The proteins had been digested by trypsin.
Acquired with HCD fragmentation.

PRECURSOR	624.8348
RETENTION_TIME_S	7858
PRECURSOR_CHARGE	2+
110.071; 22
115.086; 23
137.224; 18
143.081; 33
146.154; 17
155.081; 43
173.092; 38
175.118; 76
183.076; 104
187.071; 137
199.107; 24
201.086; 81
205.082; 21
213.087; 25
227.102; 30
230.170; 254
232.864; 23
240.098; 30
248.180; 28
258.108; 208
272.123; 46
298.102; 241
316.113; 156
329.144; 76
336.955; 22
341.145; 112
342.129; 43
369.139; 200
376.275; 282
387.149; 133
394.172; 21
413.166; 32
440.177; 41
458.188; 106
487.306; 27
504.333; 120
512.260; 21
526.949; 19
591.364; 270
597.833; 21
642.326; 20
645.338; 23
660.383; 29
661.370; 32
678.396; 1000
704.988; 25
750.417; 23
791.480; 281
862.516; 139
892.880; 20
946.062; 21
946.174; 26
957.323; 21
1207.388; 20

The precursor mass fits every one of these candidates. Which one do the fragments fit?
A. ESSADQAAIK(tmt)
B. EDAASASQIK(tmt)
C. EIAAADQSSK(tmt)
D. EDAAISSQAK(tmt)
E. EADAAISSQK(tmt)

E

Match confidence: 99%
Labelled peaks: 678.396 (y4) | 376.275 (y1) | 791.480 (y5) | 591.364 (y3) | 230.170 (intact tag) | 298.102 (b3-H2O) | 258.108 (ADA internal) | 369.139 (b4-H2O) | 316.113 (b3) | 862.516 (y6) | 187.071 (AD internal) | 387.149 (b4) | 504.333 (y2) | 458.188 (b5) | 183.076 (b2-H2O) | 201.086 (b2) | 329.144 (ADAA internal) | 440.177 (b5-H2O) | 173.092 (a2) | 143.081 (AA internal) | 661.370 (y4-NH3) | 660.383 (y4-H2O) | 487.306 (y2-NH3) | 115.086 (AA-CO internal)